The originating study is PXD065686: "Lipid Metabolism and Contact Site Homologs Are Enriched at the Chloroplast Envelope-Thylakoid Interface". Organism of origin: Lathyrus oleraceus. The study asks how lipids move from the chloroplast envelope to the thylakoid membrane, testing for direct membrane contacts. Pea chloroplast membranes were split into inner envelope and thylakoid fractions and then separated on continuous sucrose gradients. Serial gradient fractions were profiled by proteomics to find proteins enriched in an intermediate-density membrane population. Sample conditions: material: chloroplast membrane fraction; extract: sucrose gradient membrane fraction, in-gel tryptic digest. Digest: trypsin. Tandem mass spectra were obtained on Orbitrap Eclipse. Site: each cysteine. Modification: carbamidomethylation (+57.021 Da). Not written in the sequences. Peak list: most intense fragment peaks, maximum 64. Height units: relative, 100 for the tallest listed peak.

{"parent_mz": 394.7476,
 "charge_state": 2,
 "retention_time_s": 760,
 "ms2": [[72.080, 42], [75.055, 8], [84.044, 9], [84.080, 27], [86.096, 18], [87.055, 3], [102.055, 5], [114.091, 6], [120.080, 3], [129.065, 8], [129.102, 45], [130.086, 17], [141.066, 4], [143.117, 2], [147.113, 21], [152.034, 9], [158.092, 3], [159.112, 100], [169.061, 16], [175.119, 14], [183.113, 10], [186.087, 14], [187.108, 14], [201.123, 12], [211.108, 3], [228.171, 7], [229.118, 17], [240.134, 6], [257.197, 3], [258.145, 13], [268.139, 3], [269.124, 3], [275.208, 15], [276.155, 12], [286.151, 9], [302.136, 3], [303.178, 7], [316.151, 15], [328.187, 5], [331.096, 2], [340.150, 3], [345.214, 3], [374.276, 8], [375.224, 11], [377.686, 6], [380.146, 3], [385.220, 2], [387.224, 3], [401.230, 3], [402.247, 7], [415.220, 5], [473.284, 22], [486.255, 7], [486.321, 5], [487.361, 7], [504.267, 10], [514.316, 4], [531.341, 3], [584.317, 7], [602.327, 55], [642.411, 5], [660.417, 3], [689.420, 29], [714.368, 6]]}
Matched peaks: y1 147.113, y2 275.208, y3 374.276, y4 487.361, y6 689.420, y6 2+ 345.214, b2 187.108, b3 302.136, b4 415.220, y1-H2O 129.102, y1-NH3 130.086, y2-H2O 257.197, a2 159.112, a4 387.224, internal SDI 316.151, internal DIV 328.187, V immonium 72.080, K-NH3 immonium 84.080, L/I immonium 86.096
ID: VSDIVKK
ID confidence: 98%
Modifications: none | Chemical formula: C35H65N9O11 | Calculated mass: 787.4804 Da | Intensity explained: 51% | Bonds covered: 6 of 6 | Source protein: Acyl carrier protein (KIW84_041051, A0A9D5ARM1) | Position in protein: 102-108 | Protein's organism: Pisum sativum